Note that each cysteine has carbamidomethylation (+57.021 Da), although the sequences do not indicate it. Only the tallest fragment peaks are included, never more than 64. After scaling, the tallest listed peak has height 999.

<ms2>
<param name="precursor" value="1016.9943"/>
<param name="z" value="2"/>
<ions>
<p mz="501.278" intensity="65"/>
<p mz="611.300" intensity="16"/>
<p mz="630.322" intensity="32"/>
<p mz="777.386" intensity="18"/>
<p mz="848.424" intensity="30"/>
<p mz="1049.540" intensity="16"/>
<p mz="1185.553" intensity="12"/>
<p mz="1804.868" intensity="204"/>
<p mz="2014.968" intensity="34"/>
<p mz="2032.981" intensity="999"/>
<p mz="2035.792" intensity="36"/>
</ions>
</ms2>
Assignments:
- 501.278: y5
- 630.322: y6
- 777.386: y7
- 848.424: y8
- 1804.868: y17
- 611.300: b6
- 1185.553: b11
- 2032.981: prec
Leading candidate: VEPVDASGTEK[Lactyl]AFEPATGR, probability 0.40

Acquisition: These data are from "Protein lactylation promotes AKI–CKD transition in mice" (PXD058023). The sample was taken from Mus musculus. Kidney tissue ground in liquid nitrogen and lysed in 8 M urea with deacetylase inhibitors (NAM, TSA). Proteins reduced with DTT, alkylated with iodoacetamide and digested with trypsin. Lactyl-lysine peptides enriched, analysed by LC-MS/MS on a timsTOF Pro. Experimental condition: material: kidney. The peptides come from proteins digested with trypsin. The data come from timsTOF Pro. Note that fragments of known charge are reported as if singly charged.